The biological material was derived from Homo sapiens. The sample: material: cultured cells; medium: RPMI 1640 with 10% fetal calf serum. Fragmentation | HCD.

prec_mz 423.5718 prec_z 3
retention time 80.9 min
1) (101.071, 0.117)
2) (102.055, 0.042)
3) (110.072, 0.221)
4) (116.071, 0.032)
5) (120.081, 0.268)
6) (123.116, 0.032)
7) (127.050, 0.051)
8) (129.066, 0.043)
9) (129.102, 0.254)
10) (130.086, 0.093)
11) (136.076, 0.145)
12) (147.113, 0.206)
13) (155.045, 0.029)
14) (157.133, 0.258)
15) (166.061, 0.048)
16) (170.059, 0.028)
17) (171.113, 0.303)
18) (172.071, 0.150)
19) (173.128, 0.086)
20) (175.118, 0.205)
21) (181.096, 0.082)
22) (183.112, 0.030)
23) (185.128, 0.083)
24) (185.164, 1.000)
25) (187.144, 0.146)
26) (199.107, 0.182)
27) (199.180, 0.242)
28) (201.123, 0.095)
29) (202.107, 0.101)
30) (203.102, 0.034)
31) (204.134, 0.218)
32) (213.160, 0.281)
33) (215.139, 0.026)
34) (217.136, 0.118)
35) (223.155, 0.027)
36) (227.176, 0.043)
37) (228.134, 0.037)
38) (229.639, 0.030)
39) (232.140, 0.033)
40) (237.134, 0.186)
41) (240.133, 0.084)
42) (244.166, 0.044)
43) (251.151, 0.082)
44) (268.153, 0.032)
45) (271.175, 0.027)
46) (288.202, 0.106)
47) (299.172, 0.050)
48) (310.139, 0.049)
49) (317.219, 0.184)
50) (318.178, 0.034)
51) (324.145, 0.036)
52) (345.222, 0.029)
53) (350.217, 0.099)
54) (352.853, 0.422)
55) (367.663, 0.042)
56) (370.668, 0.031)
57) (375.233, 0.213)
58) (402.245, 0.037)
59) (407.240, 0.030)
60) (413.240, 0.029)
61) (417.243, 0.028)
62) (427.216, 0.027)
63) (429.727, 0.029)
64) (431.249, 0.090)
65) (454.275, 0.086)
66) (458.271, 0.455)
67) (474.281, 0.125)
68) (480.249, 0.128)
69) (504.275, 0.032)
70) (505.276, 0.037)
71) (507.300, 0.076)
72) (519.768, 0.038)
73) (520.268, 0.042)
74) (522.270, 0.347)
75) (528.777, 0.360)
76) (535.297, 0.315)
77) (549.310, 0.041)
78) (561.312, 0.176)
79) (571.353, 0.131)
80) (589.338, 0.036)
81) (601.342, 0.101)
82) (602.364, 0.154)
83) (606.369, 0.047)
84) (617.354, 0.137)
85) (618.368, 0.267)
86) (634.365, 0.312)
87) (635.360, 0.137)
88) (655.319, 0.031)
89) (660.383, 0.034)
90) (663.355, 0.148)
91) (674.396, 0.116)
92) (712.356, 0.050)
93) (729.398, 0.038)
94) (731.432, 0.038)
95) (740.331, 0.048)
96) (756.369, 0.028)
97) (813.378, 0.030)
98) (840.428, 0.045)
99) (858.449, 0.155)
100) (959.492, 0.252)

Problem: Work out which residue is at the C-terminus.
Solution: K (lysine).

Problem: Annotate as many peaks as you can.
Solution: 147.113 y1 | 204.134 y2 | 317.219 y3 | 454.275 y4 | 601.342 y5 | 729.398 y6 | 858.449 y7 | 429.727 y7^2 | 959.492 y8 | 480.249 y8^2 | 528.777 y9^2 | 352.853 y9^3 | 213.160 b2 | 129.102 y1-H2O | 130.086 y1-NH3 | 840.428 y7-H2O | 519.768 y9-H2O^2 | 520.268 y9-NH3^2 | 185.164 a2 | 740.331 PTEQFH internal | 101.071 imm(Q) | 102.055 imm(E) | 110.072 imm(H) | 120.081 imm(F)

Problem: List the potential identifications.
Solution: VLPTEQFHLGK [99%]